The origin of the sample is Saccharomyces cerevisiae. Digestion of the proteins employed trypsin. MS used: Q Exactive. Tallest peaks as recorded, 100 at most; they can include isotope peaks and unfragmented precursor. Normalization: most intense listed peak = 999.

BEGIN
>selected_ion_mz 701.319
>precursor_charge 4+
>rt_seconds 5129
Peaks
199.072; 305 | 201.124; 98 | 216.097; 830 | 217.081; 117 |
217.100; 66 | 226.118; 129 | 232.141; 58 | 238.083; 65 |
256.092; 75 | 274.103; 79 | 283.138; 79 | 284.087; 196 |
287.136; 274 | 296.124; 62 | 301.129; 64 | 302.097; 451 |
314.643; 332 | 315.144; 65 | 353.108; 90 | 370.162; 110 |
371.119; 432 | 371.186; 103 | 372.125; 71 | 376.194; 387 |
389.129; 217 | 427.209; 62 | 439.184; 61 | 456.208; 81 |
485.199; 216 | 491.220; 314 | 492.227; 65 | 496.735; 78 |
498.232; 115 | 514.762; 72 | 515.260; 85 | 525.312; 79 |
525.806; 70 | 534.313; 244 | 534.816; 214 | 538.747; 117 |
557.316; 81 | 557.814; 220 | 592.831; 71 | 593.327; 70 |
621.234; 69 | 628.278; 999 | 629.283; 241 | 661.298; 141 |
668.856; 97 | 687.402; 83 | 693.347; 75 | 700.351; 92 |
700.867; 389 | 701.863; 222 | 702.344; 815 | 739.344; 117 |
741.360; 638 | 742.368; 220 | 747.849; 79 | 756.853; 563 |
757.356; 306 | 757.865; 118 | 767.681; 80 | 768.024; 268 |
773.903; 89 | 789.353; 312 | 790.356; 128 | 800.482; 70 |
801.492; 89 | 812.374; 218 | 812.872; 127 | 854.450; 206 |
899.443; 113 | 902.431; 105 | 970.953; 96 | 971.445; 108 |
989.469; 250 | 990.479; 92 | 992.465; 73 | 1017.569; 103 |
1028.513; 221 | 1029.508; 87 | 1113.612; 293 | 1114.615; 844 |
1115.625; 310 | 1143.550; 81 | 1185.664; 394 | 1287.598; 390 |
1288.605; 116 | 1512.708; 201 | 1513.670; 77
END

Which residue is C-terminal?
R (arginine).

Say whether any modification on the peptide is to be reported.
Negative.

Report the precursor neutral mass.
2801.247 Da, which is the difference m/z − 1.00728 multiplied by 4.

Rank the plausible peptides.
DGESLSSSVHYQPQGSDSSLLHDNSR
Reliability: very strong
Other possibilities: none

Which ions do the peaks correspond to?
199.072 -> int(ES-H2O), 201.124 -> int(SL), 217.081 -> int(ES), 226.118 -> int(QP), 274.103 -> a3+, 283.138 -> int(PQG), 284.087 -> b3-H2O+, 301.129 -> int(HY), 302.097 -> b3+, 314.643 -> y5++, 315.144 -> y5++ 13C, 371.119 -> b4-H2O+, 371.186 -> y6++, 372.125 -> b4-H2O+ 13C, 376.194 -> y3+, 389.129 -> b4+, 485.199 -> int(PQGSD), 491.220 -> y4+, 492.227 -> y4+ 13C, 514.762 -> y9++, 515.260 -> y9++ 13C, 628.278 -> y5+, 629.283 -> y5+ 13C, 741.360 -> y6+, 742.368 -> y6+ 13C, 747.849 -> y14-H2O++, 756.853 -> y14++, 757.356 -> y14++ 13C, 757.865 -> y14++ 13C2, 767.681 -> y21+++, 812.374 -> y15-NH3++, 812.872 -> y15-NH3++ 13C, 854.450 -> y7+, 902.431 -> y16++, 970.953 -> y17++, 1028.513 -> y9+, 1029.508 -> y9+ 13C, 1143.550 -> y10+, 1287.598 -> y12+, 1288.605 -> y12+ 13C, 1512.708 -> y14+